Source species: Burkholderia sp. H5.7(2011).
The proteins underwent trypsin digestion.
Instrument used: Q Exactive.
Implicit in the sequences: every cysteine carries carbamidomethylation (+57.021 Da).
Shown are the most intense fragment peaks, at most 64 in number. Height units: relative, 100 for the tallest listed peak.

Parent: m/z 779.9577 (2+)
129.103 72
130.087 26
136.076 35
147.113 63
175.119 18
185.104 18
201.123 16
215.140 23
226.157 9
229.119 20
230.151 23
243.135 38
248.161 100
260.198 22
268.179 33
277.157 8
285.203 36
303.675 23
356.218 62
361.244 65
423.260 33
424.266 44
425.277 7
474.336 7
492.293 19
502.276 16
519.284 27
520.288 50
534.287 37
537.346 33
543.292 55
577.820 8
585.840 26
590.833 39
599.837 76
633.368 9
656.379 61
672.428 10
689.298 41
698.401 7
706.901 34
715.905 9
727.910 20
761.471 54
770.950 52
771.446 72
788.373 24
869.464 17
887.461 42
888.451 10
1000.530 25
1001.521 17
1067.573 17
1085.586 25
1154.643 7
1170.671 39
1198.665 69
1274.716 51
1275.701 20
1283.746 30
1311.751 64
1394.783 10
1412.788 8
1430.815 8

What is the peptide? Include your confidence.
KRPLSSMSPTILTK, probability 0.99

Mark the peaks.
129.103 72 y1-H2O
130.087 26 y1-NH3
136.076 35 ?
147.113 63 y1
175.119 18 ?
185.104 18 ?
201.123 16 internal LS
215.140 23 internal TI
226.157 9 ?
229.119 20 ?
230.151 23 y2-H2O
243.135 38 ?
248.161 100 y2
260.198 22 ?
268.179 33 b2-NH3
277.157 8 ?
285.203 36 b2
303.675 23 ?
356.218 62 ?
361.244 65 y3
423.260 33 ?
424.266 44 ?
425.277 7 internal PTIL
474.336 7 y4
492.293 19 ?
502.276 16 ?
519.284 27 ?
520.288 50 ?
534.287 37 b10-H2O 2+
537.346 33 ?
543.292 55 b10 2+
577.820 8 ?
585.840 26 ?
590.833 39 b11-H2O 2+
599.837 76 b11 2+
633.368 9 ?
656.379 61 b12 2+
672.428 10 y6
689.298 41 ?
698.401 7 ?
706.901 34 b13 2+
715.905 9 y13 2+
727.910 20 ?
761.471 54 ?
770.950 52 parent-H2O 2+
771.446 72 parent-NH3 2+
788.373 24 ?
869.464 17 b8-H2O
887.461 42 b8
888.451 10 ?
1000.530 25 ?
1001.521 17 ?
1067.573 17 b10-H2O
1085.586 25 b10
1154.643 7 ?
1170.671 39 a11
1198.665 69 b11
1274.716 51 y12
1275.701 20 ?
1283.746 30 a12
1311.751 64 b12
1394.783 10 b13-H2O
1412.788 8 b13
1430.815 8 y13

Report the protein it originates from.
Glutathione hydrolase proenzyme (WM16_04820, A0A108CTG5, Burkholderia ubonensis), residues 449 to 462.

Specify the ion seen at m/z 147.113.
The peak at m/z 147.113 is assigned to y1, which represents the last residue (K), charge 1+.

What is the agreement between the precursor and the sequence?
Calc. m/z 779.9529, error +6.2 ppm.